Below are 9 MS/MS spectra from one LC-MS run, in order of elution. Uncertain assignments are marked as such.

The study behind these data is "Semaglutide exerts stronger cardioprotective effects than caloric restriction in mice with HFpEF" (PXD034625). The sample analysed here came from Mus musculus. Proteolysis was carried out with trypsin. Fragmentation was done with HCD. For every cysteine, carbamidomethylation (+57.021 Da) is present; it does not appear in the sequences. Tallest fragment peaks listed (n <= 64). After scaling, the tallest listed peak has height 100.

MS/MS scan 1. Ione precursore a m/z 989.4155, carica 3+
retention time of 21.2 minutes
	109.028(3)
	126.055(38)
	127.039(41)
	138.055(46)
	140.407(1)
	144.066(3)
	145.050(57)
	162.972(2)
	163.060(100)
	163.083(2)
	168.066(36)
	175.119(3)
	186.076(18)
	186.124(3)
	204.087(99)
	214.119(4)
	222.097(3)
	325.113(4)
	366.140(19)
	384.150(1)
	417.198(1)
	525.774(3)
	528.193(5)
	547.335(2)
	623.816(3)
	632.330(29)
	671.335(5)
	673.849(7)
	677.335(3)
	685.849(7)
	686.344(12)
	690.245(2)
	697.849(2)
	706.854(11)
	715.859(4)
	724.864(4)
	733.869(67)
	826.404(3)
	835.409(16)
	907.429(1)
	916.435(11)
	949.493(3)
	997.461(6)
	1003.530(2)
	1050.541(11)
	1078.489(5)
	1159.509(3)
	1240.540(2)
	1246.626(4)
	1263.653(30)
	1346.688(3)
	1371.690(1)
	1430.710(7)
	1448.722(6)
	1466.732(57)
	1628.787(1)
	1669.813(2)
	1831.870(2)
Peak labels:
138.06 HexNAc fragment
144.07 HexNAc fragment
168.07 HexNAc-2H2O
175.12 y1+
186.08 HexNAc-H2O
186.12 a2+
204.09 HexNAc
214.12 b2+
366.14 HexHexNAc
525.77 y8++
528.19 Hex2HexNAc
547.34 y4+
632.33 Y0++
733.87 Y1++
835.41 Y2++
916.44 Y3++
949.49 y7+
997.46 Y4++
1050.54 y8+
1078.49 Y5++
1263.65 Y0+
1466.73 Y1+
1669.81 Y2+
1831.87 Y3+
Best match: N(+1702.58)VTIECPFKR - 90%
Modifications: an N-glycan of composition HexNAc2Hex8 on N1
Species: Mus musculus

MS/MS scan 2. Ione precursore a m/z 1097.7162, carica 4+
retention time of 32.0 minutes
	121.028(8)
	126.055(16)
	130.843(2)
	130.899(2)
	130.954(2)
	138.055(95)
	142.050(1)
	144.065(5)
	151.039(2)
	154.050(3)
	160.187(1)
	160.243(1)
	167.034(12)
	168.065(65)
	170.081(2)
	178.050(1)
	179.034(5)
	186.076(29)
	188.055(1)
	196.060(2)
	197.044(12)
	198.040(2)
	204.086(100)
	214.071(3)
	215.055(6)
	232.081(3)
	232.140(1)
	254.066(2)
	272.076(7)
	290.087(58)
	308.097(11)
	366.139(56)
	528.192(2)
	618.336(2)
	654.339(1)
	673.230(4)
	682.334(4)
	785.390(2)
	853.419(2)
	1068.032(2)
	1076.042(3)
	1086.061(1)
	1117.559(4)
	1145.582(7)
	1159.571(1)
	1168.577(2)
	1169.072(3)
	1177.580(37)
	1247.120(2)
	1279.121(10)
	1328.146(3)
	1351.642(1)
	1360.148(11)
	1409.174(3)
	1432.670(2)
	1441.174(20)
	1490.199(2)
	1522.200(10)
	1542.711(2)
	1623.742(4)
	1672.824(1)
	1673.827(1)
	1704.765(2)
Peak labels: nothing assigned
Best match: not identified

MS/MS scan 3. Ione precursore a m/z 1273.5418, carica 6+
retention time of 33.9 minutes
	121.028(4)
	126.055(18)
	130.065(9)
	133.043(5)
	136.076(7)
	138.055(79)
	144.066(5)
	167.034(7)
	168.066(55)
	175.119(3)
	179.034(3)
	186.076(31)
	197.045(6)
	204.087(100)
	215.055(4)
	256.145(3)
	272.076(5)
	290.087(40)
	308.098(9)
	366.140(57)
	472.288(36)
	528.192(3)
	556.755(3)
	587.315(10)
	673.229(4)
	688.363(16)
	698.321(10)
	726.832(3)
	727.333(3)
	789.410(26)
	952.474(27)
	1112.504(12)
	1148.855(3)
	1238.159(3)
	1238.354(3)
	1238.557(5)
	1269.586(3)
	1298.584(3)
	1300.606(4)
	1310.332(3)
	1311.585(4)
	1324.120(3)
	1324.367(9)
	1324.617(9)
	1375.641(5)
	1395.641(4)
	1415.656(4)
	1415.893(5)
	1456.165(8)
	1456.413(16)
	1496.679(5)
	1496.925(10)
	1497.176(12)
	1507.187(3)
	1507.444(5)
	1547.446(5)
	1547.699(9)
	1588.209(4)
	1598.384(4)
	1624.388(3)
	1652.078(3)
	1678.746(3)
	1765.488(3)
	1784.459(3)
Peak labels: nothing assigned
Best match: no reliable match

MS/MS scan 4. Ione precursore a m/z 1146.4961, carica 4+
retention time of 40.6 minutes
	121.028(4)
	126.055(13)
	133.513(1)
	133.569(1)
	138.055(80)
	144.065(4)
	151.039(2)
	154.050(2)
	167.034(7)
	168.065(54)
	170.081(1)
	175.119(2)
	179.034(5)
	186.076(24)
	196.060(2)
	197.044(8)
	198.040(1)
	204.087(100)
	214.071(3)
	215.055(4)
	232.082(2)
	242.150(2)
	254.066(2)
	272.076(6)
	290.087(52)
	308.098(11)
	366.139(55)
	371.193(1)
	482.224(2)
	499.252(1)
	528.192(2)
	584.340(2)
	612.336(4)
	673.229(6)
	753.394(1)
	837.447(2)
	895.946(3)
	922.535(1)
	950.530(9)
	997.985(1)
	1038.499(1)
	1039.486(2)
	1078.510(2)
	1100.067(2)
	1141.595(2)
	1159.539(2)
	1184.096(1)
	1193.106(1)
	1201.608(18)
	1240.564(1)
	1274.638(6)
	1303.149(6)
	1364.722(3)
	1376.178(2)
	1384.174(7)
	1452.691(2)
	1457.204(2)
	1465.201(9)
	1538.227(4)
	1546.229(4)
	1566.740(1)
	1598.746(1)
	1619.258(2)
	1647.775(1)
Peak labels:
138.06 HexNAc fragment
144.07 HexNAc fragment
168.07 HexNAc-2H2O
175.12 y1+
186.08 HexNAc-H2O
204.09 HexNAc
242.15 b2+
290.09 NeuGc-H2O
308.10 NeuGc
366.14 HexHexNAc
371.19 b3+
482.22 b5-NH3+
499.25 b5+
528.19 Hex2HexNAc
584.34 a6+
612.34 b6+
837.45 b8+
922.54 a9+
950.53 b9+
1100.07 Y0++
1201.61 Y1++
1274.64 Y1+Fuc++
1303.15 Y2++
1364.72 b13+
1376.18 Y2+Fuc++
1384.17 Y3++
1465.20 Y4++
1546.23 Y5++
Best match: LQEGALPQLPPGYPPHSGAN(+2382.82)R via the M+1 peak - 90%
Modifications: an N-glycan of composition HexNAc4Hex5Fuc1NeuGc2 on N20
Species: Mus musculus

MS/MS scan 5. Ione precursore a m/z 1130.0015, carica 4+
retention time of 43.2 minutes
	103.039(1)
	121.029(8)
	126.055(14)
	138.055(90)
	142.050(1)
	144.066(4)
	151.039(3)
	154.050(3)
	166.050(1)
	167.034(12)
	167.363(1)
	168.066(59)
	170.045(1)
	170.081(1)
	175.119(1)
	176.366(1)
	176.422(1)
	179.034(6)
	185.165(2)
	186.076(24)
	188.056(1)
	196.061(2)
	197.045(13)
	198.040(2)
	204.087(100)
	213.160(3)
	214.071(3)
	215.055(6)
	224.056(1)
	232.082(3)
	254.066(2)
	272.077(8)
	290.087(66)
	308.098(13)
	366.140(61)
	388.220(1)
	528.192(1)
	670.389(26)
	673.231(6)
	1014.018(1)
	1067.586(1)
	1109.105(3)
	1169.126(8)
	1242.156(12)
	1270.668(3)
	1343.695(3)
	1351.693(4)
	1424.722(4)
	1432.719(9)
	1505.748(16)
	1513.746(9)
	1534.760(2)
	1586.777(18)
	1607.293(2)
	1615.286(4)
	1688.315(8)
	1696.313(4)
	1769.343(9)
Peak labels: nothing assigned
Best match: not identified

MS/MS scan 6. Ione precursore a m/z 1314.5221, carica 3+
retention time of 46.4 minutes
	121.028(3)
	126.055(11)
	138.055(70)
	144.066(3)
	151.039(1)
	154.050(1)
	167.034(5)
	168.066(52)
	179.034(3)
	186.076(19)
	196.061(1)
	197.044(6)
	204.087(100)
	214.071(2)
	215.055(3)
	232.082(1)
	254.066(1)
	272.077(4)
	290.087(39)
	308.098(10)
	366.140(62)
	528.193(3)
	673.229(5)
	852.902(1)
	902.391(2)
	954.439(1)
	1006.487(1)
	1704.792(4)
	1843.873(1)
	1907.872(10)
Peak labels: nothing assigned
Best match: no reliable match

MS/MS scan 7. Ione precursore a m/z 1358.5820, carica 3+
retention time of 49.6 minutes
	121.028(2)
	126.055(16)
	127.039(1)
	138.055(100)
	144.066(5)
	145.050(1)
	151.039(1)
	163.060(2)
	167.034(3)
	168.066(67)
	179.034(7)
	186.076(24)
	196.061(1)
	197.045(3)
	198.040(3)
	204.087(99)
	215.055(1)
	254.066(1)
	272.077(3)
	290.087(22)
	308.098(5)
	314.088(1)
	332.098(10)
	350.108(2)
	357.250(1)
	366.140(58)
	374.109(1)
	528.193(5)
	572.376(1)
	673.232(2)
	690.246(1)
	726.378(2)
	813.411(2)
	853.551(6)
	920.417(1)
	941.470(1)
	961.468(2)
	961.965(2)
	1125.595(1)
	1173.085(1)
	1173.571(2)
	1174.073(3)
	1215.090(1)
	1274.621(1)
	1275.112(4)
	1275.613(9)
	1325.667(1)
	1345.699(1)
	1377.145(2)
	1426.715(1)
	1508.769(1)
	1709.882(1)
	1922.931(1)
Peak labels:
138.06 HexNAc fragment
144.07 HexNAc fragment
168.07 HexNAc-2H2O
186.08 HexNAc-H2O
204.09 HexNAc
290.09 NeuGc-H2O
308.10 NeuGc
357.25 y3+
366.14 HexHexNAc
528.19 Hex2HexNAc
572.38 y5+
853.55 y8+
1173.57 Y0++
1174.07 Y0++ M+1
1275.11 Y1++
1275.61 Y1++ M+1
1345.70 y12+
1508.77 y13+
Best match: TN(+1726.59)YCVSLYFDDDPAIKSPLK via the M+1 peak - 90%
Modifications: an N-glycan of composition HexNAc3Hex5NeuGc1 on N2

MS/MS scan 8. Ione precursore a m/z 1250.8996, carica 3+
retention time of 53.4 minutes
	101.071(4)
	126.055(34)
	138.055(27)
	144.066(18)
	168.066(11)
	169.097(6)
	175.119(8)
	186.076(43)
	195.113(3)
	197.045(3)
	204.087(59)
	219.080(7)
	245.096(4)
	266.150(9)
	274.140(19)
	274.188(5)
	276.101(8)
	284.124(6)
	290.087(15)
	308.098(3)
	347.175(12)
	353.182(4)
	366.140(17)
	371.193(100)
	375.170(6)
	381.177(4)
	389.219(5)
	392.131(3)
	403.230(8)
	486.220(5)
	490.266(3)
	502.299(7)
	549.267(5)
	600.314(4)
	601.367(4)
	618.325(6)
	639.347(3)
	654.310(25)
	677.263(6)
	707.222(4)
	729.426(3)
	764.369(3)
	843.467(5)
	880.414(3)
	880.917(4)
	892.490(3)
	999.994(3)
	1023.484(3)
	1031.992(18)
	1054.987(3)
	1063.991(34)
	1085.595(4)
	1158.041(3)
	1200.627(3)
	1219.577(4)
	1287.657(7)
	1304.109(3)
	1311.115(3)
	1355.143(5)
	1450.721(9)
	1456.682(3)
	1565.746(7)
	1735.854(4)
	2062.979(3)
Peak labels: nothing assigned
Best match: unknown

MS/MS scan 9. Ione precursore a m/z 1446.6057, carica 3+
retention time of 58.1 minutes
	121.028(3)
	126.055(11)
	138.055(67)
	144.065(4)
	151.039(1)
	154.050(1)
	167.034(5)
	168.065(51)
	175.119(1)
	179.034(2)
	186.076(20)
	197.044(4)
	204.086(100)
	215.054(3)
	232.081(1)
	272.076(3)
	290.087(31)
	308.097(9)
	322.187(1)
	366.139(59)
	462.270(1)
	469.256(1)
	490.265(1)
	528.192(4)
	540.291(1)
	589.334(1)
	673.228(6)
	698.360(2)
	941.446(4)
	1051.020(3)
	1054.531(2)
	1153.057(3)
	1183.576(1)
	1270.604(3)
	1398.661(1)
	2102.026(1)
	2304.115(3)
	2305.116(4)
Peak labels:
138.06 HexNAc fragment
144.07 HexNAc fragment
168.07 HexNAc-2H2O
175.12 y1+
186.08 HexNAc-H2O
204.09 HexNAc
290.09 NeuGc-H2O
308.10 NeuGc
322.19 y2+
366.14 HexHexNAc
462.27 a5+
469.26 y3+
490.27 b5+
528.19 Hex2HexNAc
540.29 y4+
589.33 b6+
698.36 y6+
941.45 y8+
1051.02 Y0++
1054.53 y9+
1183.58 y10+
1270.60 y11+
1398.66 y12+
2304.12 Y1+
2305.12 Y1+ M+1
Best match: VYGGIVN(+2236.76)QSEINEGTAFFR - 90%
Modifications: an N-glycan of composition HexNAc4Hex5NeuGc2 on N7
Species: Mus musculus